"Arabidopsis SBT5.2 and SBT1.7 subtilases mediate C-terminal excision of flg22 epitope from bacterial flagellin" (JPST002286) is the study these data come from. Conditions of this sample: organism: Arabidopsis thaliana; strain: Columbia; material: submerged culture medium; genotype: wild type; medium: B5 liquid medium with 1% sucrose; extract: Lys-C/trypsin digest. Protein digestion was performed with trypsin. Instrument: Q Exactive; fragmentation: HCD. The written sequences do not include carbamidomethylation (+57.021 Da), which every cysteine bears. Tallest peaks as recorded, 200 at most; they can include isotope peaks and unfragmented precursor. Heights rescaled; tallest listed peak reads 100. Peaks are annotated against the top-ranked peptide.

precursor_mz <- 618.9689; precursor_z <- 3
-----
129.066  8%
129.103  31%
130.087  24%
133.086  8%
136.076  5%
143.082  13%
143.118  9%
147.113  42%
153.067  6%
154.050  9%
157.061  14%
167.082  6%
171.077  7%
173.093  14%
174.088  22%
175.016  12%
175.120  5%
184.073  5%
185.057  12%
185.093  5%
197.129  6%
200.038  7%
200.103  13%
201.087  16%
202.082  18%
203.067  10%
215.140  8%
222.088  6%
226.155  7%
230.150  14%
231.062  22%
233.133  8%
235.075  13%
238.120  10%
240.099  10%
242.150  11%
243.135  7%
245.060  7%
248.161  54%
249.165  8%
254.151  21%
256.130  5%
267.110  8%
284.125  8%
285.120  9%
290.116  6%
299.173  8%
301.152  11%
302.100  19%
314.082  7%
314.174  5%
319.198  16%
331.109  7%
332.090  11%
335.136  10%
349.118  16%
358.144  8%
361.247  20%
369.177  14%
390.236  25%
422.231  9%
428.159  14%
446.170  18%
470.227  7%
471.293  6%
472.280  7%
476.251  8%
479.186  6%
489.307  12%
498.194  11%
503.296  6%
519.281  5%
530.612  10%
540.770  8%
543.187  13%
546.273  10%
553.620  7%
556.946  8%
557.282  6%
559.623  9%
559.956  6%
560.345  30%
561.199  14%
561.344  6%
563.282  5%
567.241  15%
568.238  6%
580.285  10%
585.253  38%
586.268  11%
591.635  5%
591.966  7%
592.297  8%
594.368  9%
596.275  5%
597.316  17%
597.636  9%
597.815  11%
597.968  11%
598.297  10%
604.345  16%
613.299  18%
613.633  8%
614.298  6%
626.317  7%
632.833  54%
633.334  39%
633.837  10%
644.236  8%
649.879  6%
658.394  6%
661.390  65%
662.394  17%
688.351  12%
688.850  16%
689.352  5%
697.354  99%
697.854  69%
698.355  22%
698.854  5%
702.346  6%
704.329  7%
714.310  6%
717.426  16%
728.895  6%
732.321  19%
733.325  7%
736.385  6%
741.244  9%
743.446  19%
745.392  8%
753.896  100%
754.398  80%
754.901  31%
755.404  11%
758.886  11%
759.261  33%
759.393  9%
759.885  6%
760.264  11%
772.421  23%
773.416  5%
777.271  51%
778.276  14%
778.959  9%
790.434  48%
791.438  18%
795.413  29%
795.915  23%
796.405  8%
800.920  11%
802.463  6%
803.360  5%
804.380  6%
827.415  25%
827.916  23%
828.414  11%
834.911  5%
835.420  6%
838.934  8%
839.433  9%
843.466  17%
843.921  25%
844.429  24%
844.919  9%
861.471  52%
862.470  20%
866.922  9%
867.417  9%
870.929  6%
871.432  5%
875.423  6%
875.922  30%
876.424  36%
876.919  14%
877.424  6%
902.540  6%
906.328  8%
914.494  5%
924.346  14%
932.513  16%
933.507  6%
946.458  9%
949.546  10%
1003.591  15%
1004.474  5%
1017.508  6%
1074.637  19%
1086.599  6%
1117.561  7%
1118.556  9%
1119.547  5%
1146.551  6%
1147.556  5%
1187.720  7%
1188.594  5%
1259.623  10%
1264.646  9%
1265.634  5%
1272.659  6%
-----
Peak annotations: 129.10 [y1-H2O], 130.09 [y1-NH3], 147.11 [y1], 174.09 [a2], 184.07 [b2-H2O], 185.06 [b2-NH3], 202.08 [b2], 230.15 [y2-H2O], 248.16 [y2], 249.17 [y2 isotope], 285.12 [b3-CH4SO], 314.17 [internal LEA], 319.20 [y3], 331.11 [b3-H2O], 332.09 [b3-NH3], 349.12 [b3], 390.24 [y4], 476.25 [y8++], 519.28 [y5], 540.77 [y9++], 597.32 [y10++], 597.64 [p-CH4SO+++], 597.82 [y10++ isotope], 597.97 [p-CH4SO+++ isotope], 598.30 [p-CH4SO+++ 2nd isotope], 613.30 [p-NH3+++], 613.63 [p-NH3+++ isotope], 632.83 [y11++], 633.33 [y11++ isotope], 633.84 [y11++ 2nd isotope], 688.35 [y12-H2O++], 688.85 [y12-H2O++ isotope], 689.35 [y12-H2O++ 2nd isotope], 697.35 [y12++], 697.85 [y12++ isotope], 698.36 [y12++ 2nd isotope], 698.85 [y12++ 3rd isotope], 753.90 [y13++], 754.40 [y13++ isotope], 754.90 [y13++ 2nd isotope], 755.40 [y13++ 3rd isotope], 795.41 [y14-CH4SO++], 795.92 [y14-CH4SO++ isotope], 804.38 [b14++], 827.42 [y14++], 827.92 [y14++ isotope], 828.41 [y14++ 2nd isotope], 838.93 [y15-CH4SO++], 839.43 [y15-CH4SO++ isotope], 870.93 [y15++], 871.43 [y15++ isotope], 1264.65 [y11]
Top candidate: NSM(ox)LEAIEREFEAATK
Confidence: 99%
Chemical formula: C78H127N21O29S | Monoisotopic mass: 1853.8829 Da | Error: +1.0 ppm | Matched intensity: 40% | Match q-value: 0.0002 | Precursor neutral mass: 1853.885 Da